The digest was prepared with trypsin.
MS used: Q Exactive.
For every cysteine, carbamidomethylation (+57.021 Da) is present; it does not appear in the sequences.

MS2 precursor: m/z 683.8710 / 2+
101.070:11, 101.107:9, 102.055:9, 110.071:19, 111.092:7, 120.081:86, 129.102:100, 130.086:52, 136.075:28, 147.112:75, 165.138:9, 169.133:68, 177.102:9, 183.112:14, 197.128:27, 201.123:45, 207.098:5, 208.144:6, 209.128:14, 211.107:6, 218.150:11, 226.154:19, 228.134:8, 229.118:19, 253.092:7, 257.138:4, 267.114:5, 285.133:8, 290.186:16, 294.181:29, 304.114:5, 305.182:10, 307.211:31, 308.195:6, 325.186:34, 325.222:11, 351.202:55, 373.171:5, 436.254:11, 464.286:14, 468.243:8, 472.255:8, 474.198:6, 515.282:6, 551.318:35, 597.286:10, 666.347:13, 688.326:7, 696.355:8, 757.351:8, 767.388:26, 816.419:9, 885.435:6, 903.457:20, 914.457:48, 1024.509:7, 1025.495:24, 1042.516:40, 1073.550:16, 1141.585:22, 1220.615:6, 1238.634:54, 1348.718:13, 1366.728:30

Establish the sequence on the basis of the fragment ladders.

The precursor has m/z 683.8710 and charge 2+, which gives a neutral mass of 1365.727 Da.

For the y series, read from the C-terminus and start from water plus a proton (19.018):
y1 147.112: +128.094 = K
y2 294.181: +147.069 = F
y3 351.202: +57.021 = G
y4 464.286: +113.084 = L/I
y5 551.318: +87.032 = S
y6 666.347: +115.029 = D
y7 767.388: +101.041 = T
y8 914.457: +147.069 = F
y9 1042.516: +128.059 = Q
y10 1141.585: +99.069 = V
y11 1238.634: +97.049 = P
From the final y ion to the whole peptide (MH+): 128.10 = K

Here is the b series, read from the N-terminus and starting from a proton (1.007):
b2 226.154: +225.147 = possibly K + P (order not shown)
b3 325.222: +99.068 = V
b ion 816.419: +491.197 = unidentified residues
b ion 903.457: +87.038 = S
b ion 1073.550: +170.093 = possibly A + V, or G + L/I (order not shown)
b ion 1220.615: +147.065 = F
Taking water and the last b ion from MH+ leaves 128.11 = K

KPVQFTDSIGFK is the matched peptide, and its calculated mass is 1365.729 Da. The masses do not tell L from I, so that choice is not read from the ladders.

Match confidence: 0.99
Ions assigned: {"147.11": "y1", "294.18": "y2", "351.20": "y3", "464.29": "y4", "551.32": "y5", "666.35": "y6", "767.39": "y7", "914.46": "y8", "1042.52": "y9", "1141.59": "y10", "1238.63": "y11", "226.15": "b2", "325.22": "b3", "816.42": "b7", "903.46": "b8", "1073.55": "b10", "1220.62": "b11", "129.10": "y1-18", "130.09": "y1-17", "1024.51": "y9-18", "1025.50": "y9-17", "208.14": "b2-18", "209.13": "b2-17", "307.21": "b3-18", "308.20": "b3-17", "436.25": "b4-17", "885.44": "b8-18", "101.11": "a1", "1366.73": "parent", "169.13": "internal PV-28", "183.11": "internal SI-18", "197.13": "internal PV", "201.12": "internal SI", "228.13": "internal VQ", "304.11": "internal TDS", "325.19": "internal PVQ", "373.17": "internal DSIG", "472.26": "internal PVQF", "688.33": "internal PVQFTD", "101.07": "imm(Q)", "120.08": "imm(F)"}
Looks chimeric with: EVIFHDKEDELVEYSAK (3+), giving y2 218.15, b2 229.12, y3 305.18, y4 468.24, y5 597.29, y6 696.36